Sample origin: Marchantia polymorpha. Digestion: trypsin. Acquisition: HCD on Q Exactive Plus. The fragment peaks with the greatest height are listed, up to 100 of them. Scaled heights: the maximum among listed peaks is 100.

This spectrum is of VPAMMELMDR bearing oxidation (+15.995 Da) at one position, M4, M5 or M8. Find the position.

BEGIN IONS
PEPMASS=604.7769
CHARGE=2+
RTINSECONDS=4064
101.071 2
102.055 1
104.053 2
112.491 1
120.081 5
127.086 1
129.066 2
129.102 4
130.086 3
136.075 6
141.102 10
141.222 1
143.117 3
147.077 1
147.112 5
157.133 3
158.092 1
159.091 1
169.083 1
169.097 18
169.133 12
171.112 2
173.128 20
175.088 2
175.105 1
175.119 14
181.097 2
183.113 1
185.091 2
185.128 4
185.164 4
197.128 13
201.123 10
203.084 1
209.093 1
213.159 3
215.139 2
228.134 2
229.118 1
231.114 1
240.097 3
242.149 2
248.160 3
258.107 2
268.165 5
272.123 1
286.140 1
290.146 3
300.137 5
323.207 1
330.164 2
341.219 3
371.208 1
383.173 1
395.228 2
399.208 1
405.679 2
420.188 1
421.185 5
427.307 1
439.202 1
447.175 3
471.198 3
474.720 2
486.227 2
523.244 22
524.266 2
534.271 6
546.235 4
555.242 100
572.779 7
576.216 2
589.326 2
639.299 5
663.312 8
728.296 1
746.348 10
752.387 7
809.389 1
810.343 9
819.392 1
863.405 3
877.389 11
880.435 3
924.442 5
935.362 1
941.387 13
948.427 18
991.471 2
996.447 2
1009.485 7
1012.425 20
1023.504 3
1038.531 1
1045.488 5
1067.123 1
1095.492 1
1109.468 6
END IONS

M5 accounts for b4 at 399.208, y6^2 at 405.679 and y6 at 810.343, which M4 cannot do. Evidence: y3 at 421.185, y4 at 534.271 and y5 at 663.312. Fits M5. Does not fit M8. The residue carrying it is M5: VPAMM(ox)ELMDR.

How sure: 99%
Annotated peaks: 102.055 is immonium E, 104.053 is immonium M, 141.102 is internal PA-CO, 158.092 is y1-NH3, 169.097 is internal PA, 169.133 is a2, 175.088 is internal AM-CO, 175.119 is y1, 197.128 is b2, 203.084 is internal AM, 268.165 is b3, 290.146 is y2, 300.137 is internal PAM, 371.208 is a4, 399.208 is b4, 405.679 is y6^2, 421.185 is y3, 439.202 is y7-CH4SO^2, 447.175 is internal PAMM(ox), 471.198 is y7^2, 523.244 is y9-CH4SO^2, 534.271 is y4, 546.235 is b5, 555.242 is y9^2, 572.779 is precursor-CH4SO^2, 576.216 is internal PAMM(ox)E, 663.312 is y5, 746.348 is y6-CH4SO, 810.343 is y6, 877.389 is y7-CH4SO, 941.387 is y7, 948.427 is y8-CH4SO, 1012.425 is y8, 1109.468 is y9